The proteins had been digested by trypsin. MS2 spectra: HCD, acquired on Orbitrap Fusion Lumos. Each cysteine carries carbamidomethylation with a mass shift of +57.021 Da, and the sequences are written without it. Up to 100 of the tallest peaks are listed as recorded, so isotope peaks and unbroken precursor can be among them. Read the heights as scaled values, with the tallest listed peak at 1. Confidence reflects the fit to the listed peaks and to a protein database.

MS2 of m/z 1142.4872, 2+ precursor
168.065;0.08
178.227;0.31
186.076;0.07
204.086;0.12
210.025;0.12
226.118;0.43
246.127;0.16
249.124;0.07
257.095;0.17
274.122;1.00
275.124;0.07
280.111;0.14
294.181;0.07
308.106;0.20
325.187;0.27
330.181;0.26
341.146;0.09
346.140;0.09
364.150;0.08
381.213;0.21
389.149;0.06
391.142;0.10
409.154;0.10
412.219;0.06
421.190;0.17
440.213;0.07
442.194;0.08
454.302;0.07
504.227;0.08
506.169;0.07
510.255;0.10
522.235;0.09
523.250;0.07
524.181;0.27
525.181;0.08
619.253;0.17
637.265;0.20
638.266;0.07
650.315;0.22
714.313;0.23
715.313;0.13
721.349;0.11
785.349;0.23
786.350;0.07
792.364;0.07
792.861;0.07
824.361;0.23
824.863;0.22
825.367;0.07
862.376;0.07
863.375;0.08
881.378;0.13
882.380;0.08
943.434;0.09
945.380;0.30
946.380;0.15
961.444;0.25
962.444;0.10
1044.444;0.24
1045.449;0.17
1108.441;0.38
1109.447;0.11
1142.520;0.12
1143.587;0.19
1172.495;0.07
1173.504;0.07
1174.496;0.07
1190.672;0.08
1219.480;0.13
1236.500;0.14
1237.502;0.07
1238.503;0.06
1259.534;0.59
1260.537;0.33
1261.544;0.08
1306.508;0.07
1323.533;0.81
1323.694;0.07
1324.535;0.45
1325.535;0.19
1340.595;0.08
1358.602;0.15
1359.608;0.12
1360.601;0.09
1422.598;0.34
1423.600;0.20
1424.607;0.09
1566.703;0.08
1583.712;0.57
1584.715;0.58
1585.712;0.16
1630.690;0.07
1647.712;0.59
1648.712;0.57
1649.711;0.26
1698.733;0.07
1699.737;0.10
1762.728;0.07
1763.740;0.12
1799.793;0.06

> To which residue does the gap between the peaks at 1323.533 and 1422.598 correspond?
The match is valine (V): gap 99.065, residue mass 99.068.

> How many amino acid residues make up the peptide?
19 amino acid residues.

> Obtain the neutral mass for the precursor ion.
Result 2282.960 Da; calc: (m/z − 1.00728) × 2.

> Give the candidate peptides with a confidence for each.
{"LCFTDPQVSQYCAGMESYK": "99%"}

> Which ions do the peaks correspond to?
226.118,int PQ
246.127,a2
249.124,int FT
274.122,b2
275.124,b2 iso1
280.111,int CF-CO
308.106,int CF
325.187,int PQV
341.146,int DPQ
346.140,int FTD-H2O
364.150,int FTD
389.149,int AGME
391.142,int CFT-H2O
409.154,int CFT
412.219,int PQVS
421.190,b3
440.213,int DPQV
442.194,int TDPQ
504.227,b4-H2O
522.235,b4
524.181,int CFTD
525.181,int CFTD iso1
619.253,b5-H2O
637.265,b5
638.266,b5 iso1
714.313,y6
715.313,y6 iso1
785.349,y7
786.350,y7 iso1
824.361,y14^2
824.863,y14^2 iso1
825.367,y14^2 iso2
862.376,b7
943.434,b8-H2O
945.380,y8
946.380,y8 iso1
961.444,b8
962.444,b8 iso1
1108.441,y9
1109.447,y9 iso1
1219.480,y10-NH3
1236.500,y10
1237.502,y10 iso1
1238.503,y10 iso2
1306.508,y11-NH3
1323.533,y11
1324.535,y11 iso1
1325.535,y11 iso2
1422.598,y12
1423.600,y12 iso1
1424.607,y12 iso2
1630.690,y14-NH3
1647.712,y14
1648.712,y14 iso1
1649.711,y14 iso2
1762.728,y15
1763.740,y15 iso1